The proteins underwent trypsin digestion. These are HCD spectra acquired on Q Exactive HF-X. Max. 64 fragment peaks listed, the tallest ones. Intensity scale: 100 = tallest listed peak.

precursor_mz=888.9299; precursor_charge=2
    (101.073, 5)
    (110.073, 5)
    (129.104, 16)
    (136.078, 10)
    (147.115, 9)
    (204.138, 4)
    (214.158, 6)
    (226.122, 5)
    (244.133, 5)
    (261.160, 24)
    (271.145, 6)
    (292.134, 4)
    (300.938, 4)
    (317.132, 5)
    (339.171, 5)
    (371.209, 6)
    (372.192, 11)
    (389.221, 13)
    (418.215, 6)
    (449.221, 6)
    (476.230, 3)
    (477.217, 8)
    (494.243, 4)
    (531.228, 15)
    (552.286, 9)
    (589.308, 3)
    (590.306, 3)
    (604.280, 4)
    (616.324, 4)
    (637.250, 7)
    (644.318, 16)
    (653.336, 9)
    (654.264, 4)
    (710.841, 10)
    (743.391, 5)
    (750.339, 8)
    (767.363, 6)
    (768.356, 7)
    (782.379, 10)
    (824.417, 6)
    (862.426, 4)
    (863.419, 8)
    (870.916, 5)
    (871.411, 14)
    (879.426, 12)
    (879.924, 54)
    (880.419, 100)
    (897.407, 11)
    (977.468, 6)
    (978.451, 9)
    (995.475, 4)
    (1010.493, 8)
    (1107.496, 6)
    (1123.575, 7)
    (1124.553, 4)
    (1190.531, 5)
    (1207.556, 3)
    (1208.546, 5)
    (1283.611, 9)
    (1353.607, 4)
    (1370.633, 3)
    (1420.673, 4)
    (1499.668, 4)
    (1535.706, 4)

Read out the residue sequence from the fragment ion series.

For the precursor at m/z 888.9299 in charge state 2+, the neutral mass is 1775.845 Da.

y ions read from the C-terminal end; the starting point is water plus a proton (19.018):
y1 147.115: +128.097 = K
y2 261.160: +114.045 = N
y3 389.221: +128.061 = Q
y4 552.286: +163.065 = Y
y5 653.336: +101.050 = T
y6 782.379: +129.043 = E
y7 897.407: +115.028 = D
y8 1010.493: +113.086 = L/I
y9 1123.575: +113.082 = L/I
y10 1283.611: +160.036 = C(+57.02)
y11 1420.673: +137.062 = H
y12 1535.706: +115.033 = D
Remaining mass between the last y ion and MH+: 241.15 = maybe L/I + Q; order not shown

Here is the b series, read from the N-terminus and starting from a proton (1.007):
b? 494.243: +493.236 = a stretch of undetermined residues
b? 767.363: +273.120 = maybe C(+57.02) + L/I, or S + W; order not shown
b? 995.475: +228.112 = maybe D + L/I, or E + V, or M + P; order not shown

Partial sequence: {241.15}DHC(+57.02)LLDETYQNK. Any L could be I.

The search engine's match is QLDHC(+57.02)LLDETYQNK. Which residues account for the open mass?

Gap 241.15 -> QL (241.143)
The whole peptide comes to 1775.815 Da, against 1775.845 measured.

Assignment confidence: 99%
Assignments:
- a1, 101.073
- Imm-H, 110.073
- y1-H2O, 129.104
- Imm-Y, 136.078
- y1, 147.115
- a2, 214.158
- y2-NH3, 244.133
- y2, 261.160
- int(YQ), 292.134
- b3-H2O, 339.171
- y3-H2O, 371.209
- y3-NH3, 372.192
- y3, 389.221
- b4-H2O, 476.230
- b4-NH3, 477.217
- b4, 494.243
- y4, 552.286
- b10-H2O 2+, 604.280
- b5-NH3, 637.250
- y5, 653.336
- y11 2+, 710.841
- b12-NH3 2+, 750.339
- b6, 767.363
- y12 2+, 768.356
- y6, 782.379
- b7-NH3, 863.419
- parent-H2O 2+, 879.924
- parent-NH3 2+, 880.419
- y7, 897.407
- b8-H2O, 977.468
- b8-NH3, 978.451
- b8, 995.475
- y8, 1010.493
- b9-NH3, 1107.496
- y9, 1123.575
- b10-H2O, 1207.556
- b10-NH3, 1208.546
- y10, 1283.611
- b11-H2O, 1370.633
- y11, 1420.673
- b12-NH3, 1499.668
- y12, 1535.706